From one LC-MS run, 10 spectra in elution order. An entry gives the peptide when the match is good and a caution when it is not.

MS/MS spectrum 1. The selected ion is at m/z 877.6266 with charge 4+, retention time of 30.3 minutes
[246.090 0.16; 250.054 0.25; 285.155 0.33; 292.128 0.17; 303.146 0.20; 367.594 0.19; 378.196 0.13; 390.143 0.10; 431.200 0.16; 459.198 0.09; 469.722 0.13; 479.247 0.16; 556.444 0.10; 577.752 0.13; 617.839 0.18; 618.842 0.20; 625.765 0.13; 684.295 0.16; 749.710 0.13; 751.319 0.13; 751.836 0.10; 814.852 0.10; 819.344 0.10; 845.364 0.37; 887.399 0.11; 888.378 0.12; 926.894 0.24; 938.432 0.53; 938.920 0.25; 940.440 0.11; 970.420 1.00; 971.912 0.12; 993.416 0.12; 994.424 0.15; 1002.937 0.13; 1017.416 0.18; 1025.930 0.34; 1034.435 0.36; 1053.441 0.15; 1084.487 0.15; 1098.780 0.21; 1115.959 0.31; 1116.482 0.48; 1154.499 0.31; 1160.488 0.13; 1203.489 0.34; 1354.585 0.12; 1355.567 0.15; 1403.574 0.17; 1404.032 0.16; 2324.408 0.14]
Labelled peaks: 970.42 is y17^2; 938.43 is y8; 845.36 is y15^2; 1034.44 is y18^2; 1025.93 is y18-NH3^2; 285.16 is b3; 1154.50 is y10; 1115.96 is y19^2; 926.89 is y16^2; 303.15 is internal-C[Propionamide]K; 292.13 is internal-YQ; 479.25 is y5; 246.09 is internal-AC[Propionamide]; 1084.49 is b10-H2O; 994.42 is b17-H2O^2; 1053.44 is y9; 577.75 is y10^2; 469.72 is y8^2; 378.20 is y4; 751.32 is y13^2; 887.40 is b8; 819.34 is b14-NH3^2; 390.14 is internal-TNC[Propionamide]; 459.20 is b4
Possible peptides: {"NVAC[Propionamide]KN[Deamidated]GQTNC[Propionamide]YQSYSTM[Oxidation]SITDC[Propionamide]RETGSSK with an M+1 precursor": "leaning, 70%", "NVAC[Propionamide]KNGQ[Deamidated]TNC[Propionamide]YQSYSTM[Oxidation]SITDC[Propionamide]RETGSSK with an M+1 precursor": "doubtful, 15%"}
Precursor neutral mass: 3506.477 Da (M+1 peak)

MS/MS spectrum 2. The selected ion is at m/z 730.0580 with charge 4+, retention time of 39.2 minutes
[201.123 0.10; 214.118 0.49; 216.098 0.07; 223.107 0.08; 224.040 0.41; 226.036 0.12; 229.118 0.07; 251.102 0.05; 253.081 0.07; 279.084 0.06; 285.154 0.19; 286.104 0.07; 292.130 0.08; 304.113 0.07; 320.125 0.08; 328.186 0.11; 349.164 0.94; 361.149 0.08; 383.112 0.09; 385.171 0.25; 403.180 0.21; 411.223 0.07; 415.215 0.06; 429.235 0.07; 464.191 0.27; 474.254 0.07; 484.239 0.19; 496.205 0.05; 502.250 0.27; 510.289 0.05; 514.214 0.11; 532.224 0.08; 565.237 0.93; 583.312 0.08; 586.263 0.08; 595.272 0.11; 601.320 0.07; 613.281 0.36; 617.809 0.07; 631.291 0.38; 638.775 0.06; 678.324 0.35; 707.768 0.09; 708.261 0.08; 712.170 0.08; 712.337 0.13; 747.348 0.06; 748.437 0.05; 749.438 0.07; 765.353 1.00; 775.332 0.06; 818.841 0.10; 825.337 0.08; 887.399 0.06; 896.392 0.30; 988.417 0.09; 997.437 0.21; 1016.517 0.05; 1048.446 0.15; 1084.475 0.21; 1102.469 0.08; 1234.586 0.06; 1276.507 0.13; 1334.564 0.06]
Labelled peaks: 765.35 is y6; 349.16 is y2; 565.24 is y4; 214.12 is b2; 678.32 is y5; 464.19 is y3; 1084.48 is b10-H2O; 285.15 is b3; 1276.51 is b22-NH3^2; 818.84 is b14-H2O^2; 201.12 is internal-SI; 292.13 is internal-YQ; 223.11 is internal-SY-CO; 216.10 is internal-TN; 775.33 is b13-H2O^2; 887.40 is b8; 747.35 is y6-H2O; 638.78 is b11^2; 251.10 is internal-SY
Possible peptides: {"NVAC[Propionamide]KN[Deamidated]GQTNC[Propionamide]YQSYSTM[Oxidation]SITDC[Propionamide]R": "leaning, 75%", "NVAC[Propionamide]KNGQ[Deamidated]TNC[Propionamide]YQSYSTM[Oxidation]SITDC[Propionamide]R": "doubtful, 10%"}
The fragments leave the site open.
Precursor neutral mass: 2916.203 Da

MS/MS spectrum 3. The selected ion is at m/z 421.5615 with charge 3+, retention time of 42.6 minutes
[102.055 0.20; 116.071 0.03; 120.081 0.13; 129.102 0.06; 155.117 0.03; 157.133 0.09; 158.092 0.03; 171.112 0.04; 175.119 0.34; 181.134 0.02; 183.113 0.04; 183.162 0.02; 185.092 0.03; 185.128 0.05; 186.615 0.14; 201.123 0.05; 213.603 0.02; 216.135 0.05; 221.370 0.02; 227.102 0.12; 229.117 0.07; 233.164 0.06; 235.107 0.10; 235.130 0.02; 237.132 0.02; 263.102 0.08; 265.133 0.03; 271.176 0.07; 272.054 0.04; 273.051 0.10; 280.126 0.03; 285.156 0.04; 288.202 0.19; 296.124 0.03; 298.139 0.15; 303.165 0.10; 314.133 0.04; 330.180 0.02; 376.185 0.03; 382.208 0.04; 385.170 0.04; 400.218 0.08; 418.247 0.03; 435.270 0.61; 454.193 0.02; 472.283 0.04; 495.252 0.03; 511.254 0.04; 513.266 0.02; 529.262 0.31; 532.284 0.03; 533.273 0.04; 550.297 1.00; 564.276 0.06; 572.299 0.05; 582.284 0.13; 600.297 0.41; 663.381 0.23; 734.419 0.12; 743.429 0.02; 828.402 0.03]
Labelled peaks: 550.30 is y4; 435.27 is y3; 600.30 is b6; 175.12 is y1; 529.26 is b5; 663.38 is y5; 102.06 is immonium E; 288.20 is y2; 298.14 is internal-PEA; 582.28 is b6-H2O; 120.08 is immonium F; 734.42 is y6; 227.10 is internal-PE; 303.17 is b3; 235.11 is internal-DF-CO; 157.13 is internal-AL-CO; 263.10 is internal-DF; 400.22 is b4; 271.18 is y2-NH3; 229.12 is internal-LD; 216.14 is b2; 185.13 is internal-AL; 201.12 is internal-LD-CO; 572.30 is a6; 385.17 is internal-SPEA; 533.27 is y4-NH3; 314.13 is internal-SPE; 382.21 is b4-H2O; 285.16 is b3-H2O; 511.25 is b5-H2O; 418.25 is y3-NH3; 296.12 is internal-SPE-H2O; 828.40 is b8; 265.13 is b5^2; 376.19 is internal-LDF; 158.09 is y1-NH3; 185.09 is internal-SP; 532.28 is y4-H2O; 280.13 is internal-PEA-H2O
Possible peptides: {"KSSPEALDFIR": "confident, 99%"}
Modifications: none
Formula: C56H91N15O18
Error: -3.1 ppm
Matched intensity: 86%
Precursor neutral mass: 1261.663 Da
Residues the ladder does not order: K1-S2

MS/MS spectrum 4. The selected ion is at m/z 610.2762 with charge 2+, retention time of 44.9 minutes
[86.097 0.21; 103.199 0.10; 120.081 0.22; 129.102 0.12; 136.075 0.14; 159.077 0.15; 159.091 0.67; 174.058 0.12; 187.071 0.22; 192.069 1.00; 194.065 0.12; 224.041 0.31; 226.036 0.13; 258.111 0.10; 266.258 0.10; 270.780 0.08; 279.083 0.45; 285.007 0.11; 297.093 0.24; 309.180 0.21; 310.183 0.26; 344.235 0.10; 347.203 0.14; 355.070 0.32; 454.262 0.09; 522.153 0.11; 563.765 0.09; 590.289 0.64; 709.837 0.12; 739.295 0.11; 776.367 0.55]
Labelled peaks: 159.09 is immonium W; 590.29 is y6; 776.37 is y7; 187.07 is b2; 159.08 is a2; 347.20 is y3; 258.11 is b3
Possible peptides: {"GEAWWGADTAR": "confident, 99%"}
Modifications: none
Formula: C54H74N16O17
Error: -3.2 ppm
Matched intensity: 34%
Precursor neutral mass: 1218.538 Da
Residues the ladder does not order: G1-E2, G6-D8, T9-R11

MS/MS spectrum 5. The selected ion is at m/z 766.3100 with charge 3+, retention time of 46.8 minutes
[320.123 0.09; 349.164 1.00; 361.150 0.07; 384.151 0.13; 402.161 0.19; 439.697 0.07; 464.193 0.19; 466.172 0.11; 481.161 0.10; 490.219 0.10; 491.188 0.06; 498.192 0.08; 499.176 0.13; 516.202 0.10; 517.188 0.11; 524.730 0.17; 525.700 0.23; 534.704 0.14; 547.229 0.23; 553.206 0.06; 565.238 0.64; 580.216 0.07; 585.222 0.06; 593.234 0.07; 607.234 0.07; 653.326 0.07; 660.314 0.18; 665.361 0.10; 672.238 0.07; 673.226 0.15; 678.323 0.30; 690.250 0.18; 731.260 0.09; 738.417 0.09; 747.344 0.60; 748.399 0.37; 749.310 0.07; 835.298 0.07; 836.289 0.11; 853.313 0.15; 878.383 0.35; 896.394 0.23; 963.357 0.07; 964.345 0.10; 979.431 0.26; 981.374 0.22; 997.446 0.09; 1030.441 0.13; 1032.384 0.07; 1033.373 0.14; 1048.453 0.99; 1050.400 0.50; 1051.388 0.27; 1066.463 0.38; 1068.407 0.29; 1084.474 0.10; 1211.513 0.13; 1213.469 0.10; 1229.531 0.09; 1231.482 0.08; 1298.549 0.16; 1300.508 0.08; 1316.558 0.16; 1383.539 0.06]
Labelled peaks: 349.16 is y2; 565.24 is y4; 747.34 is y6-H2O; 1050.40 is b9; 1066.46 is y9-H2O; 878.38 is y7-H2O; 678.32 is y5; 979.43 is y8-H2O; 547.23 is y4-H2O; 896.39 is y7; 464.19 is y3; 660.31 is y5-H2O; 1316.56 is y11-H2O; 1033.37 is b9-NH3; 384.15 is b4; 466.17 is internal-C[Propionamide]YQ; 1213.47 is b10; 490.22 is y8-H2O^2; 481.16 is b5-NH3; 1084.47 is y9; 997.45 is y8; 1229.53 is y10-H2O; 498.19 is b5; 1300.51 is b11; 672.24 is b6; 963.36 is b8; 439.70 is y7-H2O^2; 835.30 is b7; 580.22 is internal-NC[Propionamide]YQ; 1032.38 is b9-H2O; 553.21 is internal-TNC[Propionamide]Y; 1383.54 is b12-H2O
Possible peptides: {"N[Ammonia-loss]GQTNC[Propionamide]YQSYSTMSITDC[Propionamide]R": "doubtful, 35%", "NGQ[Ammonia-loss]TNC[Propionamide]YQSYSTMSITDC[Propionamide]R": "doubtful, 20%", "NGQTN[Ammonia-loss]C[Propionamide]YQSYSTMSITDC[Propionamide]R": "doubtful, 15%"}
The fragments leave the site open.
Precursor neutral mass: 2295.908 Da

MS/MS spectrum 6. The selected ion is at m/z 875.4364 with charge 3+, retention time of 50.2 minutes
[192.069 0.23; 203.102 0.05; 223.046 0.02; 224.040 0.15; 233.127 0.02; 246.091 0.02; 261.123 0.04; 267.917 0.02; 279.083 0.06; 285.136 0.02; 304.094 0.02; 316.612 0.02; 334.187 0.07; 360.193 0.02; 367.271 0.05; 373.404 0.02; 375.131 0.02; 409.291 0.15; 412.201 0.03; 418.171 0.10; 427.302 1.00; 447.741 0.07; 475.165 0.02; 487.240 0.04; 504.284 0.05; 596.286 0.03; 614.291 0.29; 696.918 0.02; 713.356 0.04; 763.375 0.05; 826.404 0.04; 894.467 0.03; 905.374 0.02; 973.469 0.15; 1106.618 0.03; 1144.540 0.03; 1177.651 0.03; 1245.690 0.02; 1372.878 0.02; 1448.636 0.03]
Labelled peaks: 614.29 is y5; 973.47 is y8; 418.17 is y3; 334.19 is internal-PVH; 447.74 is b8^2; 203.10 is b2; 504.28 is b9^2; 763.38 is b7-H2O; 713.36 is y6; 826.40 is b15^2; 487.24 is y8^2; 1177.65 is b11; 1144.54 is y10; 1106.62 is b10; 596.29 is y5-H2O; 894.47 is b8; 375.13 is internal-AC[Propionamide]E; 360.19 is internal-PYV
Possible peptides: {"TTQANKHIIVAC[Propionamide]EGNPYVPVHFD": "fairly confident, 90%"}
Modifications: propionamide on C12
Formula: C117H178N32O35S
Error: +0.8 ppm
Matched intensity: 36%
Precursor neutral mass: 2623.287 Da
Residues the ladder does not order: Q3-I8, C12-E13, G14-N15, P16-Y17, P19-V20, H21-D23

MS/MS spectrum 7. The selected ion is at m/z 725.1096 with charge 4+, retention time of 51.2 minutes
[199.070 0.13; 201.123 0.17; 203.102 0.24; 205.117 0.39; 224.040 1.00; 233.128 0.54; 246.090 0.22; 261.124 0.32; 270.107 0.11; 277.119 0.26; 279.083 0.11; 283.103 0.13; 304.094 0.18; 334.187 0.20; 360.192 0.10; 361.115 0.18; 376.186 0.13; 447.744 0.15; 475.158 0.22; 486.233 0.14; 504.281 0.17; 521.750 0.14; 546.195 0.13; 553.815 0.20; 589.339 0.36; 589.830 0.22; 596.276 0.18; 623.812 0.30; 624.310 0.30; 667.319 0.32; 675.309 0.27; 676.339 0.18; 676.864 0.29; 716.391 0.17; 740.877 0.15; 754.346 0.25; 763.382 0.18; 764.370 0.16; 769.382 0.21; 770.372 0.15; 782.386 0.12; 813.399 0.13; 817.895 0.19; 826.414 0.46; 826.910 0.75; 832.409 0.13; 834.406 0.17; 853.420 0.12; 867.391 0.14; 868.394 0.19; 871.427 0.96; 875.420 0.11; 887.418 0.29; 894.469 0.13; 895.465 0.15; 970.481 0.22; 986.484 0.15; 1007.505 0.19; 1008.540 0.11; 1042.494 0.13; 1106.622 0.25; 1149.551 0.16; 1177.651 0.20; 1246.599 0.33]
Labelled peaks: 826.91 is b15^2 13C; 826.41 is b15^2; 205.12 is y2; 589.34 is b11^2; 1246.60 is y11; 624.31 is y11^2 13C; 623.81 is y11^2; 887.42 is y8; 675.31 is y6; 1106.62 is b10; 203.10 is b2; 475.16 is internal-C[Propionamide]EGN; 769.38 is b14^2; 1177.65 is b11; 553.82 is b10^2; 817.90 is b15-NH3^2; 361.12 is internal-C[Propionamide]EG; 763.38 is b7-H2O; 504.28 is b9^2; 1149.55 is y10; 764.37 is b7-NH3; 986.48 is y9; 895.47 is b8 13C; 740.88 is b13^2; 447.74 is b8^2; 376.19 is internal-YVP[Oxidation]; 894.47 is b8; 360.19 is internal-PYV
Possible peptides: {"TTQANKHIIVAC[Propionamide]EGNPYVP[Oxidation]VHFDASV": "tentative, 40%", "TTQANKHIIVAC[Propionamide]EGNP[Oxidation]YVPVHFDASV": "doubtful, 20%"}
The fragments leave the site open.
Precursor neutral mass: 2896.409 Da

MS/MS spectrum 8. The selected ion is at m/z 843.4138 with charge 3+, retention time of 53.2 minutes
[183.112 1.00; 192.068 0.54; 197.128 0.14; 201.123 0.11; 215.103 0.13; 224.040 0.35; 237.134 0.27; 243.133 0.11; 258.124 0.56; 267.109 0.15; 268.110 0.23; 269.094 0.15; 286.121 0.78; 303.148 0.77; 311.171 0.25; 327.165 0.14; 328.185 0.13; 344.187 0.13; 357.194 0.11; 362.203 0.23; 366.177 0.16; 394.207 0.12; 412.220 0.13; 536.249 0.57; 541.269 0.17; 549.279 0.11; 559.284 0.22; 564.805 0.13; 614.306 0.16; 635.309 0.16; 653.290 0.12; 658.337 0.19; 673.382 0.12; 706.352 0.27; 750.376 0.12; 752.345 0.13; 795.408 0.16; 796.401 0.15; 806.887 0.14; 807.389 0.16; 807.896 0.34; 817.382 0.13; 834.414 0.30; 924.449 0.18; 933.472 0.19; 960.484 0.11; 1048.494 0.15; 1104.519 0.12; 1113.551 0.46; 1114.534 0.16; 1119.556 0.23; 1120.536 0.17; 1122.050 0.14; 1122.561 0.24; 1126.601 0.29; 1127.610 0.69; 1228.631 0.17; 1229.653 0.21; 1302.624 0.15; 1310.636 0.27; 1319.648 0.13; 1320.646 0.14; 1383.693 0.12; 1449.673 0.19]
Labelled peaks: -
Possible peptides: no reliable match
Precursor neutral mass: 2527.220 Da

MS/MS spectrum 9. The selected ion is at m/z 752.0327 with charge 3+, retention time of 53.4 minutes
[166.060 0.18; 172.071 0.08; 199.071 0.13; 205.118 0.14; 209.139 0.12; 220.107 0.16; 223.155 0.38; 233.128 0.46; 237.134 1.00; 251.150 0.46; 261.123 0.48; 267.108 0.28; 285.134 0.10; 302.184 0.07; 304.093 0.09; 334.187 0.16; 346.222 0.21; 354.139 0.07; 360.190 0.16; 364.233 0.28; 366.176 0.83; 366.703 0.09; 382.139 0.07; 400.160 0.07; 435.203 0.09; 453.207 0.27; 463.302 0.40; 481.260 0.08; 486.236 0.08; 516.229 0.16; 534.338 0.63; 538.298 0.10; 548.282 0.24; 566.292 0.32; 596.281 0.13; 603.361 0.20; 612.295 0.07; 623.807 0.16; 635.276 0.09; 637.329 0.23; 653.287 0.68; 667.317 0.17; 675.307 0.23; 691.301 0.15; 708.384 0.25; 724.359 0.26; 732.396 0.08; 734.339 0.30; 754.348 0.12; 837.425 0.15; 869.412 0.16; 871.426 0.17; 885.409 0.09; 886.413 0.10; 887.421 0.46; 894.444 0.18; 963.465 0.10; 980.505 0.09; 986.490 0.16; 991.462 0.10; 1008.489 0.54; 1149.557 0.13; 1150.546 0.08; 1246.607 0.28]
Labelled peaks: 534.34 is b5; 1008.49 is b9; 251.15 is b2; 887.42 is y8; 463.30 is b4; 223.16 is a2; 364.23 is b3; 1246.61 is y11; 708.38 is b6; 675.31 is y6; 346.22 is b3-H2O; 894.44 is b8; 869.41 is y8-H2O; 623.81 is y11^2; 986.49 is y9; 360.19 is internal-PYV; 837.43 is b7; 205.12 is y2; 1149.56 is y10; 991.46 is b9-NH3; 400.16 is internal-HFD
Possible peptides: {"HIIVAC[Propionamide]EGNPYVP[Oxidation]VHFDASV": "tentative, 40%", "HIIVAC[Propionamide]EGNPYVPVH[Oxidation]FDASV": "doubtful, 35%"}
The fragments leave the site open.
Precursor neutral mass: 2253.076 Da

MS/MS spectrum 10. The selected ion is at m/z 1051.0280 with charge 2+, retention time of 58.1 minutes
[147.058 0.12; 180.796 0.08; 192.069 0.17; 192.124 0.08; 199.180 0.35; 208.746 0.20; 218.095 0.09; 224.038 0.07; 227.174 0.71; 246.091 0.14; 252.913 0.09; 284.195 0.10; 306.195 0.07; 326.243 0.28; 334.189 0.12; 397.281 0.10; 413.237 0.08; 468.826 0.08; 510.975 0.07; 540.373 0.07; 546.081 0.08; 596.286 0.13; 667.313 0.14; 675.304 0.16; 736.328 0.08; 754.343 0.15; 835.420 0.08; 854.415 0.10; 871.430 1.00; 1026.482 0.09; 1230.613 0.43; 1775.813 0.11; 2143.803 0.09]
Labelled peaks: 871.43 is b8; 227.17 is b2; 1230.61 is b11; 199.18 is a2; 326.24 is b3; 675.30 is y6; 667.31 is internal-PVHFDA; 246.09 is internal-AC[Propionamide]; 334.19 is internal-PVH; 1775.81 is y16; 854.42 is b8-NH3; 397.28 is b4; 284.20 is internal-IVA; 218.10 is internal-AC[Propionamide]-CO
Possible peptides: {"IIVAC[Propionamide]EGNPYVPVHFDASV": "fairly confident, 90%"}
Modifications: propionamide on C5
Formula: C96H145N23O28S
Error: +3.1 ppm
Matched intensity: 67%
Precursor neutral mass: 2100.041 Da
Residues the ladder does not order: C5-N8, P9-V11, P12-V13, H14-V19

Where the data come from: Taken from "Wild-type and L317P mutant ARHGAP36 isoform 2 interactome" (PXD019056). Organism(s): Mus musculus. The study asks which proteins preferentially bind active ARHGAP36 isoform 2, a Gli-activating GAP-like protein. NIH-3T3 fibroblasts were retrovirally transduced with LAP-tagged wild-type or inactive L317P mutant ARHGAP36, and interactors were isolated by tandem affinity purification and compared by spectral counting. Digestion of the proteins employed trypsin.